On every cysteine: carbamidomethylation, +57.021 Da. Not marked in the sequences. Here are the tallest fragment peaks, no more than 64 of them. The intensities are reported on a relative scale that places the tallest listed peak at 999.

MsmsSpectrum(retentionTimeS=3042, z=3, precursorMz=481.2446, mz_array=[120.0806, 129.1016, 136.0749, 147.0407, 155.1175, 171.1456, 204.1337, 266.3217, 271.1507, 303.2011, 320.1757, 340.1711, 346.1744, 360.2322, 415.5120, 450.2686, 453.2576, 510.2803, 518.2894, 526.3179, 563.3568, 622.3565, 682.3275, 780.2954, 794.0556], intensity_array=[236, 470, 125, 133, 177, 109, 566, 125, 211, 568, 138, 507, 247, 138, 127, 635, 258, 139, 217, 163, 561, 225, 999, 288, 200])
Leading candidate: RNS[Phospho]LGGDVLFVGK
Reliability: 99%
Chemical formula: C60H101N18O21P; Monoisotopic mass: 1440.7126 Da; Precursor error: -0.5 ppm; Explained intensity: 72%; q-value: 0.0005; Observed mass: 1440.712 Da; Order not shown by the fragments: R1-N2, S3-D7, G12-K13
Assignments:
ion	m/z
b7-H3PO4	682.33
y4	450.27
y3	303.20
y2	204.13
y5	563.36
b3-H3PO4	340.17
y1-H2O	129.10
b7	780.30
b4-H3PO4	453.26
immonium F	120.08
b2	271.15
b5-H3PO4	510.28

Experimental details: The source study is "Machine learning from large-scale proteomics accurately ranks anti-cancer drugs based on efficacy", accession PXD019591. The sample derives from Homo sapiens. Sample conditions: material: cancer cell line. Protease used: trypsin. The peptides were measured on Q Exactive Plus.